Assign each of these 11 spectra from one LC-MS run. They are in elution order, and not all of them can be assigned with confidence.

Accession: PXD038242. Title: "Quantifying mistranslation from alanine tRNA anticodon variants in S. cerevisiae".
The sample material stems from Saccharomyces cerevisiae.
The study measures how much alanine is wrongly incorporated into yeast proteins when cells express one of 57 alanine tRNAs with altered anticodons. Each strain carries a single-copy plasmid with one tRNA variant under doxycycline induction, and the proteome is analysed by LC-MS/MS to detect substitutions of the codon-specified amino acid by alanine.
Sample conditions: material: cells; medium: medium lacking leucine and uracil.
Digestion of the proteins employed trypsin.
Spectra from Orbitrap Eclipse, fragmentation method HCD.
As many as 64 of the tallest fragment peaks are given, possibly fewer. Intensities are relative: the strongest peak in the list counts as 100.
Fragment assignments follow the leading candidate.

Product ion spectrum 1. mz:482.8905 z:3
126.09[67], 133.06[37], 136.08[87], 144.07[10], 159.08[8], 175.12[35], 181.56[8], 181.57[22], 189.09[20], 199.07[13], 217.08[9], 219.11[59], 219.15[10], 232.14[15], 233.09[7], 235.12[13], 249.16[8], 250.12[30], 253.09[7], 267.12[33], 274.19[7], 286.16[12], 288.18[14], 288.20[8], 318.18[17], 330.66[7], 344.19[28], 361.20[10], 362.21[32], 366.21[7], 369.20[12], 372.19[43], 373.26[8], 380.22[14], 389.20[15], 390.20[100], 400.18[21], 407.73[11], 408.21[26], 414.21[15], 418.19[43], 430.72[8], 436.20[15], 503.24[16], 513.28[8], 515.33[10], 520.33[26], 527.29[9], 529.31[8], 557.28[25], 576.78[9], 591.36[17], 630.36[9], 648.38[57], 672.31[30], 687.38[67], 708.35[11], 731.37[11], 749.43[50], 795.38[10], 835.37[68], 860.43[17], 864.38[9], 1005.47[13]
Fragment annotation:
- immonium K(ac)-NH3, 126.09
- immonium Y, 136.08
- y1, 175.12
- y2, 232.14
- a2, 267.12
- y3, 369.20
- y8++, 503.24
- y5, 557.28
- y9++, 576.78
- y6, 672.31
- y7, 835.37
- y8, 1005.47
Candidates, best first:
#1 YMFK[Acetyl]YDSTHGR: 0.99

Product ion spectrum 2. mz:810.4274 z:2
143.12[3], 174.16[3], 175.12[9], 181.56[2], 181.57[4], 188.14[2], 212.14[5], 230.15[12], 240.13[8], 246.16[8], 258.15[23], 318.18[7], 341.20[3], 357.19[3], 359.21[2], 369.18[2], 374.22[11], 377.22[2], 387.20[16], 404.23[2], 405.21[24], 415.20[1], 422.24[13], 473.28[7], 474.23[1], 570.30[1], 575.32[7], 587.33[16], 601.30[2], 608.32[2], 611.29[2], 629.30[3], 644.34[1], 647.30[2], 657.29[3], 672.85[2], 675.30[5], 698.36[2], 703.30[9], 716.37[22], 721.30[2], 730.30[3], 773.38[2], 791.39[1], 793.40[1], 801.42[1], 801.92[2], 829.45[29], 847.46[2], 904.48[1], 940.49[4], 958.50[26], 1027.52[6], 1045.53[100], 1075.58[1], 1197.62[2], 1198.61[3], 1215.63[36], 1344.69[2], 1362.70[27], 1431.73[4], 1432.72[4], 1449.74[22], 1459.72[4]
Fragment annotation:
- a1, 143.12
- y1, 175.12
- a2, 230.15
- b2-H2O, 240.13
- y2, 246.16
- b2, 258.15
- FK[Acetyl] internal, 318.18
- y3-NH3, 357.19
- y3, 374.22
- a3, 377.22
- b3-H2O, 387.20
- b3, 405.21
- y4, 473.28
- y5-NH3, 570.30
- b4, 575.32
- y5, 587.33
- y10++, 608.32
- b5-H2O, 644.34
- y11-H2O++, 672.85
- y6-H2O, 698.36
- y6, 716.37
- b6-H2O, 773.38
- b6, 791.39
- precursor-H2O++, 801.42
- precursor-H2O++ iso1, 801.92
- y7, 829.45
- b7, 904.48
- y8-H2O, 940.49
- y8, 958.50
- y9-H2O, 1027.52
- y9, 1045.53
- y10-H2O, 1197.62
- y10-NH3, 1198.61
- y10, 1215.63
- y11-H2O, 1344.69
- y11, 1362.70
- y12-H2O, 1431.73
- y12-H2O iso1, 1432.72
- y12, 1449.74
Candidates, best first:
#1 K[Acetyl]SFK[Acetyl]SELENVQAR: 0.90

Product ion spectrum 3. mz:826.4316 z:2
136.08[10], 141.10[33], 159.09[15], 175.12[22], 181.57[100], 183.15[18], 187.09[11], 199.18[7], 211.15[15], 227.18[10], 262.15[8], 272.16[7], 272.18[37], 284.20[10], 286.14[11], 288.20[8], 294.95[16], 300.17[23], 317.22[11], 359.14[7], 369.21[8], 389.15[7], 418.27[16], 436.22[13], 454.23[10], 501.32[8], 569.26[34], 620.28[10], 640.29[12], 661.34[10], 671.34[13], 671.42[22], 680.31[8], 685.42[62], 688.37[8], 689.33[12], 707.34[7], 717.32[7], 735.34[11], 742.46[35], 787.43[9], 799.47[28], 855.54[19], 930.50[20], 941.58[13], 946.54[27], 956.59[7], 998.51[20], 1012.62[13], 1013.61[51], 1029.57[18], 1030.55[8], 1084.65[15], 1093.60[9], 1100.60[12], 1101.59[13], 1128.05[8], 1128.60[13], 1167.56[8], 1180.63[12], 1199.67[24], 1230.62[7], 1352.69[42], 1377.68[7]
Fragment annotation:
- immonium W, 159.09
- a2, 272.18
- b2, 300.17
- y2, 317.22
- WGD internal, 359.14
- PK[Acetyl]T internal, 369.21
- y3, 418.27
- y5, 685.42
- y6, 799.47
- y7, 946.54
- y8, 1093.60
- y9, 1180.63
- y11, 1352.69
Candidates, best first:
#1 LWGDSFFNPK[Acetyl]TK[Acetyl]K: 0.75
#2 LWGDSFFNPK[Acetyl]TKK[Acetyl]: 0.15
Positional isomers that this scan does not fully resolve.

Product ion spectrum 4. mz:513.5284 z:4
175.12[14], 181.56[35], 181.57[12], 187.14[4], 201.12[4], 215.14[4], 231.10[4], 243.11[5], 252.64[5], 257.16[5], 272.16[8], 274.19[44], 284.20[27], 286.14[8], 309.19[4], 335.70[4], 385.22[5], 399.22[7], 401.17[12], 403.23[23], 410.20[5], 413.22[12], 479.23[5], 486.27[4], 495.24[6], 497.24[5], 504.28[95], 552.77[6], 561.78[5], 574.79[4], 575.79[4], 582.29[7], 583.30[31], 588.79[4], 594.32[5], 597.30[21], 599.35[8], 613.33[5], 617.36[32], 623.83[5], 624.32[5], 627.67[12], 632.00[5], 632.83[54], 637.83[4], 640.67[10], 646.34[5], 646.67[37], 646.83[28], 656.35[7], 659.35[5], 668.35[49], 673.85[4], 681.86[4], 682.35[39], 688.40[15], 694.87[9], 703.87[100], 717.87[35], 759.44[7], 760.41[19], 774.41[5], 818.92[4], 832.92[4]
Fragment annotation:
- y1, 175.12
- TL-CO internal, 187.14
- TL internal, 215.14
- TE internal, 231.10
- NQ internal, 243.11
- y4++, 252.64
- y2-NH3, 257.16
- b3, 272.16
- y2, 274.19
- y5++, 309.19
- y6-H2O++, 335.70
- y3-H2O, 385.22
- y3, 403.23
- y4-H2O, 486.27
- y4, 504.28
- b10-H2O++, 552.77
- b10++, 561.78
- b11-NH3++, 588.79
- b11++, 597.30
- y5-H2O, 599.35
- y5, 617.36
- y17+++, 627.67
- b12-H2O++, 637.83
- y18+++, 646.67
- b12++, 646.83
- b13-NH3++, 673.85
- b13++, 682.35
- y6, 688.40
- b14++, 717.87
- y7, 759.44
- b15++, 774.41
Candidates, best first:
#1 LGTLVNQKTS[Phospho]AVAALTEVR: 0.35
#2 LGTLVNQKT[Phospho]SAVAALTEVR: 0.35
#3 LGT[Phospho]LVNQKTSAVAALTEVR: 0.10
#4 something unlisted: 0.20
Positional isomers that this scan does not fully resolve.

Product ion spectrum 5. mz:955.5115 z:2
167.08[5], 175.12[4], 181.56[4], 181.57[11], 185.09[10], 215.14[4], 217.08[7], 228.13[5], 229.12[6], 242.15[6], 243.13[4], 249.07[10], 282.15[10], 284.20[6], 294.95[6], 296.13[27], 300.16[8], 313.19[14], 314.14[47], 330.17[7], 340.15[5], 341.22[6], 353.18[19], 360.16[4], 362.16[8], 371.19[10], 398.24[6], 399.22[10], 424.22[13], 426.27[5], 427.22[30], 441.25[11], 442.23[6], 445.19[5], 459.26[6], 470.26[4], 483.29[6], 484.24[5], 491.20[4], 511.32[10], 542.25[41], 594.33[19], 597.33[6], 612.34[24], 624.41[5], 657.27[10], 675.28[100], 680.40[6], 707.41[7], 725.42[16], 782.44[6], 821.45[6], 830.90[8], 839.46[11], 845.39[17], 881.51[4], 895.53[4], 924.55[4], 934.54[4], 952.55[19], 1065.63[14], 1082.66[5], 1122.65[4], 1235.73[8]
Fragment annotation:
- PS-H2O internal, 167.08
- PS internal, 185.09
- EL-CO internal, 215.14
- SE internal, 217.08
- IGG internal, 228.13
- LD internal, 229.12
- K[Acetyl]A internal, 242.15
- EL internal, 243.13
- y2, 249.07
- b2-H2O, 282.15
- K[Acetyl]I internal, 284.20
- PSE-H2O internal, 296.13
- b2, 300.16
- K[Acetyl]AA internal, 313.19
- PSE internal, 314.14
- SEL internal, 330.17
- K[Acetyl]IG internal, 341.22
- b3-H2O, 353.18
- y3, 362.16
- b3, 371.19
- K[Acetyl]IGG internal, 398.24
- b4-H2O, 424.22
- AAK[Acetyl]I internal, 426.27
- PSEL internal, 427.22
- b4, 442.23
- SELD internal, 445.19
- K[Acetyl]AAK[Acetyl] internal, 483.29
- K[Acetyl]PSE internal, 484.24
- y4, 491.20
- PSELD internal, 542.25
- b5-H2O, 594.33
- b5, 612.34
- y6-H2O, 657.27
- y6, 675.28
- b6-H2O, 707.41
- b6, 725.42
- b7, 782.44
- b8-H2O, 821.45
- b8, 839.46
- y7, 845.39
- a9, 924.55
- b9-H2O, 934.54
- b9, 952.55
- b10, 1065.63
- b11, 1235.73
Candidates, best first:
#1 EK[Acetyl]AAK[Acetyl]IGGLLK[Acetyl]PSELDD: 0.90

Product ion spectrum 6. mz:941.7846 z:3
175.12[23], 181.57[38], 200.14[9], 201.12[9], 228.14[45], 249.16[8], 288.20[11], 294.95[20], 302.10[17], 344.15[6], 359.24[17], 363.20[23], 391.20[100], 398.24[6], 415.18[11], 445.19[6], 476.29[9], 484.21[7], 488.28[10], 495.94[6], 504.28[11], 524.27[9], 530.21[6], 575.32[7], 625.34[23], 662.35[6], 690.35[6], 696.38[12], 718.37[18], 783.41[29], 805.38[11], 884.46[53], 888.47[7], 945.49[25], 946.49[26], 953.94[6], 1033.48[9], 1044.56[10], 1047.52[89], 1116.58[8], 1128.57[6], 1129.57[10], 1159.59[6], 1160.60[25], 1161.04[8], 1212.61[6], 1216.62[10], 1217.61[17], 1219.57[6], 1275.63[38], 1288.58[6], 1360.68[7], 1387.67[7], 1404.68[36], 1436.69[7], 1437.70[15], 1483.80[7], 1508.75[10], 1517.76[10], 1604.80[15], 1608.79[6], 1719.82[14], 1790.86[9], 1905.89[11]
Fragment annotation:
- y1, 175.12
- a2, 200.14
- SL internal, 201.12
- b2, 228.14
- y2, 288.20
- ADD internal, 302.10
- DDI internal, 344.15
- y3, 359.24
- a3, 363.20
- b3, 391.20
- LADD internal, 415.18
- DSLE internal, 445.19
- a4, 476.29
- y4, 488.28
- b4, 504.28
- y9++, 524.27
- b5, 575.32
- y5, 625.34
- a6, 662.35
- b6, 690.35
- y6, 696.38
- y7, 783.41
- b7, 805.38
- y8, 884.46
- b9, 1033.48
- y9, 1047.52
- y10, 1160.60
- y11, 1275.63
- y12, 1404.68
- y13, 1517.76
- y14, 1604.80
- y15, 1719.82
- y16, 1790.86
- y17, 1905.89
Candidates, best first:
#1 K[Acetyl]GYLADDIDADSLEDIYTSAHEAIR: 0.95

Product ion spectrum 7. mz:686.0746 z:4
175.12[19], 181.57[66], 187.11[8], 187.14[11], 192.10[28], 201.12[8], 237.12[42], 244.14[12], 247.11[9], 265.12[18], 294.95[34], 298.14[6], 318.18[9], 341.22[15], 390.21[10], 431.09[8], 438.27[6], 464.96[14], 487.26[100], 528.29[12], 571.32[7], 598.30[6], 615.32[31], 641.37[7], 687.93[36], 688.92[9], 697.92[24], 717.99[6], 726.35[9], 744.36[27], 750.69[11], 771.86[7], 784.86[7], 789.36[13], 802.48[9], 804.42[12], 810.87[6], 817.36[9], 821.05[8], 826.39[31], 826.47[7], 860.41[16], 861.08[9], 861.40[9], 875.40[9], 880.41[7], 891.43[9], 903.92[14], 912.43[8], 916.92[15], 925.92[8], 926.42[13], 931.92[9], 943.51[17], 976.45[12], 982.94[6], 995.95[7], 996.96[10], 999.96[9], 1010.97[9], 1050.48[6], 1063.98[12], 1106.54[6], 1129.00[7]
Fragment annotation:
- y1, 175.12
- SV internal, 187.11
- a2, 237.12
- y4++, 244.14
- b2-H2O, 247.11
- b2, 265.12
- y3, 390.21
- y4, 487.26
- y5-NH3, 598.30
- y5, 615.32
- y6-H2O, 726.35
- y6, 744.36
- b14++, 810.87
- y21+++, 826.39
- b15++, 875.40
- y7, 891.43
- b16-H2O++, 916.92
- b16++, 925.92
- b16++ iso1, 926.42
- y17++, 1010.97
- b18++, 1063.98
Candidates, best first:
#1 YTLDVEAFKSVVS[Phospho]TETFEQPSQR: 0.30
#2 YTLDVEAFKS[Phospho]VVSTETFEQPSQR: 0.30
#3 YTLDVEAFKSVVST[Phospho]ETFEQPSQR: 0.15
#4 YTLDVEAFKSVVSTET[Phospho]FEQPSQR: 0.05
#5 something unlisted: 0.20
Positional isomers that this scan does not fully resolve.

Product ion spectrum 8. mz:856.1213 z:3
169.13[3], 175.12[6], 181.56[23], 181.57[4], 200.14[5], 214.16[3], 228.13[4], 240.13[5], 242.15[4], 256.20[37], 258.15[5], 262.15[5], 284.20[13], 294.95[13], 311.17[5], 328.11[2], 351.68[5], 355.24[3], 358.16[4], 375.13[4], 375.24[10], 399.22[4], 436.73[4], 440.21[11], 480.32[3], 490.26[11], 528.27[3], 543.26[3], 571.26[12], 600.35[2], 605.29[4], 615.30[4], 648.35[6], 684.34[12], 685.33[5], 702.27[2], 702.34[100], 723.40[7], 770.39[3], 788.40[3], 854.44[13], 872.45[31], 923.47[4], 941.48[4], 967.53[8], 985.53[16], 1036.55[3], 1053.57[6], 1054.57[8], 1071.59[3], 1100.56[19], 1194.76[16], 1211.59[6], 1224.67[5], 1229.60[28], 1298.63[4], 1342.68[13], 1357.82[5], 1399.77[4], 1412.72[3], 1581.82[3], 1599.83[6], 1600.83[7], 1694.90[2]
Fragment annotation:
- y1, 175.12
- SK[Acetyl]-H2O internal, 240.13
- a2, 256.20
- SK[Acetyl] internal, 258.15
- y2, 262.15
- b2, 284.20
- PVN internal, 311.17
- PDD internal, 328.11
- y6++, 351.68
- IED internal, 358.16
- NEM internal, 375.13
- y3, 375.24
- DLK[Acetyl] internal, 399.22
- y7++, 436.73
- PVNE internal, 440.21
- b4, 480.32
- y4, 490.26
- K[Acetyl]IED internal, 528.27
- PVNEM internal, 571.26
- y5, 605.29
- y10++, 615.30
- y6-H2O, 684.34
- y6, 702.34
- b6, 723.40
- b7, 854.44
- y7, 872.45
- b8, 967.53
- y8, 985.53
- b9-H2O, 1036.55
- b9, 1054.57
- y9, 1100.56
- y10-H2O, 1211.59
- b10, 1224.67
- y10, 1229.60
- y11, 1342.68
- b13, 1581.82
- y13, 1599.83
- y13 iso1, 1600.83
- b14, 1694.90
Candidates, best first:
#1 K[Acetyl]IPVNEMISK[Acetyl]IEDLK[Acetyl]PDDISR: 0.85
#2 something unlisted: 0.15

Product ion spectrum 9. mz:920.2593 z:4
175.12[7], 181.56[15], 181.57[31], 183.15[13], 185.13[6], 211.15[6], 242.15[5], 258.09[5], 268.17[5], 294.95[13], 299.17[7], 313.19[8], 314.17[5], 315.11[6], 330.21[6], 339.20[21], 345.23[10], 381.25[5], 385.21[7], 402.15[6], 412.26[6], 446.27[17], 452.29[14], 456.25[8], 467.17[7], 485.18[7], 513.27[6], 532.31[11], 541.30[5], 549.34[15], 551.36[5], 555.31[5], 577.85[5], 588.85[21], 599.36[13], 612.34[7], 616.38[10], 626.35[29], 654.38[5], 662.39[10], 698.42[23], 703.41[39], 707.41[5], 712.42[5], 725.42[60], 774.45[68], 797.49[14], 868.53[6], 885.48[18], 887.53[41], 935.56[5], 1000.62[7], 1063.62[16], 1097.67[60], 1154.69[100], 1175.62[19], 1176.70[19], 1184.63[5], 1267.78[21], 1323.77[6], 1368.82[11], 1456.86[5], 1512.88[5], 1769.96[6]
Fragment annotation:
- y1, 175.12
- PL-CO internal, 183.15
- b2, 185.13
- PL internal, 211.15
- AK[Acetyl] internal, 242.15
- PC[Carbamidomethyl] internal, 258.09
- IGP internal, 268.17
- AAK[Acetyl] internal, 313.19
- b3, 314.17
- PC[Carbamidomethyl]G internal, 315.11
- PLQ internal, 339.20
- y3, 345.23
- IGPI internal, 381.25
- b4, 385.21
- SPC[Carbamidomethyl]G internal, 402.15
- AAK[Acetyl]V internal, 412.26
- y4, 446.27
- PLQL internal, 452.29
- b5, 456.25
- b10++, 532.31
- y10++, 549.34
- y11++, 577.85
- b11++, 588.85
- y5-NH3, 599.36
- y5, 616.38
- b6, 626.35
- b12++, 662.39
- PLQLFV internal, 698.42
- y6, 703.41
- b7-H2O, 707.41
- b7, 725.42
- y7, 774.45
- y17++, 885.48
- y8, 887.53
- b9, 935.56
- y9, 1000.62
- b10, 1063.62
- y10, 1097.67
- y11, 1154.69
- b11, 1176.70
- y12, 1267.78
- b12, 1323.77
- y13, 1368.82
- y15, 1512.88
- y17, 1769.96
Candidates, best first:
#1 LAEAAK[Acetyl]VPLQLFVVANDSPC[Carbamidomethyl]GSTIGPILASK[Acetyl]TGIR: 0.90

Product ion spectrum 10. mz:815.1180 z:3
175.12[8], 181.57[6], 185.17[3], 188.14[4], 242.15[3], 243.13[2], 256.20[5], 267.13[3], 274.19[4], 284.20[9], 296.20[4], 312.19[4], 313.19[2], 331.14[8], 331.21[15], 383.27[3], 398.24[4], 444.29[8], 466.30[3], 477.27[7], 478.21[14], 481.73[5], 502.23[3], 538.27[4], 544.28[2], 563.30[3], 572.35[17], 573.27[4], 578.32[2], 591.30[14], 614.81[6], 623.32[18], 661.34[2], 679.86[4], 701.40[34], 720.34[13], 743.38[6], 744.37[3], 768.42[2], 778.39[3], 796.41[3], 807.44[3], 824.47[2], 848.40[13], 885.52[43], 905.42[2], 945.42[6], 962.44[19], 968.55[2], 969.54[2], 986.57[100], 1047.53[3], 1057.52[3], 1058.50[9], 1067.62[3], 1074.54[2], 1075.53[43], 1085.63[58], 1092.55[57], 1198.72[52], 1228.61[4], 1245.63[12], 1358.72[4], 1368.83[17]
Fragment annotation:
- y1, 175.12
- QL internal, 242.15
- LE internal, 243.13
- LK[Acetyl]-CO internal, 256.20
- y2, 274.19
- LK[Acetyl] internal, 284.20
- b2, 331.14
- y3, 331.21
- K[Acetyl]LV internal, 383.27
- NLK[Acetyl] internal, 398.24
- y4, 444.29
- b3, 478.21
- b7++, 481.73
- b8++, 538.27
- a4, 563.30
- y5, 572.35
- b4, 591.30
- b9-NH3++, 614.81
- b9++, 623.32
- b10++, 679.86
- y6, 701.40
- b5, 720.34
- b6, 848.40
- y8, 885.52
- b7-NH3, 945.42
- b7, 962.44
- y9-H2O, 968.55
- y9-NH3, 969.54
- y9, 986.57
- a8, 1047.53
- b8-H2O, 1057.52
- b8-NH3, 1058.50
- y10-H2O, 1067.62
- b8, 1075.53
- y10, 1085.63
- y11, 1198.72
- b9-NH3, 1228.61
- b9, 1245.63
- b10, 1358.72
- y12, 1368.83
Candidates, best first:
#1 K[Acetyl]C[Carbamidomethyl]FLEQNLK[Acetyl]LVTALEQLGVR: 0.90

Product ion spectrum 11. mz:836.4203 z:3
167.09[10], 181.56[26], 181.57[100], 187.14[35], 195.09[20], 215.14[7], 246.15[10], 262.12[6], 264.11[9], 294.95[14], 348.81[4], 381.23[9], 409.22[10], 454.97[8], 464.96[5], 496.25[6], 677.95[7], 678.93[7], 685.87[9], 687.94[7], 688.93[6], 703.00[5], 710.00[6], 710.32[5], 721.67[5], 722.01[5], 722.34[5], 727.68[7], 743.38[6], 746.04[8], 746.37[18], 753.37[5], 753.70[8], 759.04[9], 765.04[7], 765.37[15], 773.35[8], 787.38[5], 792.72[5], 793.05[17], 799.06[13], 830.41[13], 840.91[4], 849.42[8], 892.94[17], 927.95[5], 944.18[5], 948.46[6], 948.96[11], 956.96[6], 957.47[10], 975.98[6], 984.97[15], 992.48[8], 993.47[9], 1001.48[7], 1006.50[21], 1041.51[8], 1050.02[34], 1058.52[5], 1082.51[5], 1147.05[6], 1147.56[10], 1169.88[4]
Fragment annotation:
- a2, 187.14
- b2, 215.14
- y2, 246.15
- a4, 381.23
- b4, 409.22
- b5, 496.25
- y19+++, 746.04
- y19+++ iso1, 746.37
- y20+++, 765.04
- y20+++ iso1, 765.37
- b14++, 773.35
- precursor-H2O+++, 830.41
- y15++, 892.94
- b17-H2O++, 927.95
- y16-NH3++, 948.46
- y16-NH3++ iso1, 948.96
- y16++, 956.96
- y16++ iso1, 957.47
- b18-H2O++, 992.48
- b18++, 1001.48
- y17++, 1006.50
- y18-NH3++, 1041.51
- y18++, 1050.02
- y20++, 1147.05
- y20++ iso1, 1147.56
Candidates, best first:
#1 TIGHSVQS[Phospho]PDDTVKILTELFNL: 0.45
#2 TIGHSVQSPDDT[Phospho]VKILTELFNL: 0.40
#3 something unlisted: 0.15
Positional isomers that this scan does not fully resolve.